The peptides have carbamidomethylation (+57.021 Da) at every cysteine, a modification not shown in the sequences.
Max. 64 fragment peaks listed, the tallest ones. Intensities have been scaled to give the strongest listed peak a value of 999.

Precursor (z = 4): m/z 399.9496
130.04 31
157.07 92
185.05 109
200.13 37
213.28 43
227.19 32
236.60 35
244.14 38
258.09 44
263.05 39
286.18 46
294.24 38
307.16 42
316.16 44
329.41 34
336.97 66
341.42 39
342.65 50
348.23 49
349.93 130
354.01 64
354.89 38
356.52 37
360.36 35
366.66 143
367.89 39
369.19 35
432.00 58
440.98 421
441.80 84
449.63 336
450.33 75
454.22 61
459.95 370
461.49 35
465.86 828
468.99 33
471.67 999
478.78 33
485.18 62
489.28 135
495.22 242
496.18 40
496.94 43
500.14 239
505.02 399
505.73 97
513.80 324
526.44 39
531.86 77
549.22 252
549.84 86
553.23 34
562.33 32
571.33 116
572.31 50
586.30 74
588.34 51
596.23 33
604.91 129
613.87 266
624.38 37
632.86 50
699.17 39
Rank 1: LAWEAQQAHFHMK
Est. probability: 99%
Modifications: none
Precursor error: +1.6 ppm
Bonds covered: 6 of 12
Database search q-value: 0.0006
Neutral mass: 1595.769 Da
What each peak is:
130.04 31 unassigned
157.07 92 a2+
185.05 109 b2+
200.13 37 unassigned
213.28 43 unassigned
227.19 32 unassigned
236.60 35 unassigned
244.14 38 unassigned
258.09 44 unassigned
263.05 39 unassigned
286.18 46 unassigned
294.24 38 unassigned
307.16 42 unassigned
316.16 44 unassigned
329.41 34 unassigned
336.97 66 unassigned
341.42 39 unassigned
342.65 50 unassigned
348.23 49 unassigned
349.93 130 b6++ or y5++
354.01 64 unassigned
354.89 38 unassigned
356.52 37 unassigned
360.36 35 unassigned
366.66 143 y9+++
367.89 39 unassigned
369.19 35 unassigned
432.00 58 unassigned
440.98 421 unassigned
441.80 84 unassigned
449.63 336 y7++ or b8++
450.33 75 unassigned
454.22 61 unassigned
459.95 370 unassigned
461.49 35 unassigned
465.86 828 unassigned
468.99 33 unassigned
471.67 999 y11+++
478.78 33 unassigned
485.18 62 unassigned
489.28 135 unassigned
495.22 242 y12+++
496.18 40 unassigned
496.94 43 unassigned
500.14 239 b4+
505.02 399 unassigned
505.73 97 unassigned
513.80 324 y8++
526.44 39 unassigned
531.86 77 unassigned
549.22 252 y9++
549.84 86 unassigned
553.23 34 unassigned
562.33 32 y4+
571.33 116 b5+
572.31 50 b5+ M+1
586.30 74 unassigned
588.34 51 unassigned
596.23 33 unassigned
604.91 129 y10-H2O++
613.87 266 y10++
624.38 37 unassigned
632.86 50 unassigned
699.17 39 unassigned

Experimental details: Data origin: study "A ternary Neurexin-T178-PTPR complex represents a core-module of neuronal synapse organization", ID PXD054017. The study covers Mus musculus and Rattus norvegicus. Sample conditions: material: brain membrane fraction; treatment: control IgG affinity purification; method: Orbitrap Elite, CID top10. Peptides were generated by digestion with trypsin. Fragment ions were generated by CID. Expect fragment mass errors of up to 0.5 m/z.